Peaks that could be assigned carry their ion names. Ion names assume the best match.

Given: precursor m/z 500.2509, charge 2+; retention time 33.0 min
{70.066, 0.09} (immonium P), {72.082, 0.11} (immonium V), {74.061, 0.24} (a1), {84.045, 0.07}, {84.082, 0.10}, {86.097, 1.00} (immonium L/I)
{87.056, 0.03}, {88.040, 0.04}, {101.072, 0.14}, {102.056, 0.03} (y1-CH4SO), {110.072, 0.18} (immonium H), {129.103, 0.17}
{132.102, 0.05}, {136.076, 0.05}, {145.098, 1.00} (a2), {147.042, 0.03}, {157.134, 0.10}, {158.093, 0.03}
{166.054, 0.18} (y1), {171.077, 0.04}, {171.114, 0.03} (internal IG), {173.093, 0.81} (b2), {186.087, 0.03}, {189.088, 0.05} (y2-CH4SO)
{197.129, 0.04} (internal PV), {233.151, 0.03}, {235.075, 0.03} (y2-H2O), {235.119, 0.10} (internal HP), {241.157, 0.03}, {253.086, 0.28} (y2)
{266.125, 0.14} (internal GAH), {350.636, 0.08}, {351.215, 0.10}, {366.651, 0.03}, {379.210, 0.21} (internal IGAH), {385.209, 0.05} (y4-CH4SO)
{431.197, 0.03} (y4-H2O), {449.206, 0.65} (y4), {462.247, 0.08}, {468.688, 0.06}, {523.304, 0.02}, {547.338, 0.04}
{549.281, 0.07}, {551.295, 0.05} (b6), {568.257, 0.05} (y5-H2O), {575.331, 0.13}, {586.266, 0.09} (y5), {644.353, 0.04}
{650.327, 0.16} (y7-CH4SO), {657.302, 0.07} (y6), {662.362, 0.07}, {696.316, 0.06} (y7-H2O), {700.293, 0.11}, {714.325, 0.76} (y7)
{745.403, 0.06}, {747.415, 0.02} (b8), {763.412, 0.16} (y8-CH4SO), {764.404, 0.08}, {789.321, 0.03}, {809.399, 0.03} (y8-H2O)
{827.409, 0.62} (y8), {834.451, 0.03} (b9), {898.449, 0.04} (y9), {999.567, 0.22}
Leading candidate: TAIGAHPVSM[+15.9949] - 0.99
Formula: C42H70N12O14S | Intensity explained: 77% | Bonds covered: 8 of 9 | Organism: Homo sapiens | Measured neutral mass: 998.487 Da | Residues whose order the peaks leave open: P7-V8

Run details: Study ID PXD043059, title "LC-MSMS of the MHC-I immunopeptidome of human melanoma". The sample was taken from Homo sapiens. Experimental condition: extract: MHC class I immunoprecipitated peptides. The peptides were measured without protease digestion. For these measurements the instrument was orbitrap.